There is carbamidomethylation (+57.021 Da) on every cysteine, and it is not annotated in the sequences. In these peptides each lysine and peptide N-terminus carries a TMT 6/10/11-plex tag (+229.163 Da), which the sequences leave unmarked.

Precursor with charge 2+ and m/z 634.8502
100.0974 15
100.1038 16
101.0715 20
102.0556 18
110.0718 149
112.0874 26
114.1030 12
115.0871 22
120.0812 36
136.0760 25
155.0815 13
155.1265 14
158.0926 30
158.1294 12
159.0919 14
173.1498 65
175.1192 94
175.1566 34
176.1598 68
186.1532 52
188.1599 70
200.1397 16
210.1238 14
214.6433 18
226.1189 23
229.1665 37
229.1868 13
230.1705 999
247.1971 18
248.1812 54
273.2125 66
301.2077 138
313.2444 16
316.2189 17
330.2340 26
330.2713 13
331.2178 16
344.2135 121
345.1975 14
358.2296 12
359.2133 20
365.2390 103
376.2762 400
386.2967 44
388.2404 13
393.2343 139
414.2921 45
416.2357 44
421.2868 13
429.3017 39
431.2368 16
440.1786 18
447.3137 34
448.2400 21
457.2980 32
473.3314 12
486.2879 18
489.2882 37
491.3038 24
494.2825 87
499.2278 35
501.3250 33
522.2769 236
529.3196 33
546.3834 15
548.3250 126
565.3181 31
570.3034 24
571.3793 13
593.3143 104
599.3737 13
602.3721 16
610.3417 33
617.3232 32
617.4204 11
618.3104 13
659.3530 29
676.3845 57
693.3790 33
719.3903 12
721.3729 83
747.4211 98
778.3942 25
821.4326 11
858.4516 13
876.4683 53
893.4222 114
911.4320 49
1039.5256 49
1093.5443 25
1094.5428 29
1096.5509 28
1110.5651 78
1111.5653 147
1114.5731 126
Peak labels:
ion	m/z
y1+ +K	376.2762
y2+ +D	491.3038
y3+ +G	548.3250
y4+ +Q	676.3845
y5+ +A	747.4211
y6+ +E	876.4683
b1+ +Y	393.2343
b2+ +E	522.2769
b3+ +A	593.3143
b4+ +Q	721.3729
b5+ +G	778.3942
b6+ +D	893.4222
y4-NH3+	659.3530
y6-H2O+	858.4516
a1+	365.2390
a2+	494.2825
a3+	565.3181
a4+	693.3790
imm. Q	101.0715
imm. E	102.0556
imm. Y	136.0760
whole tag	230.1705
Peptide candidates:
1. YEAQGDK | 99%
Modifications: only the fixed ones | Molecular formula: C50[13C]8H91N11[15N]2O18 | Precursor mass error: +3.5 ppm | Share of listed intensity explained: 52% | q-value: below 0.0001 | Protein match: Vacuolar protein sorting-associated protein 4B (Vps4b, P46467) | Position in protein: 47-53 | Residues the ladder does not order: none

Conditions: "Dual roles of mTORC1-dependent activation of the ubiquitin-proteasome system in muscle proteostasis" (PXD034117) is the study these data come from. The sample is from Mus musculus. Sample conditions: material: skeletal muscle. The digesting enzyme was trypsin. For these measurements the instrument was Q Exactive HF.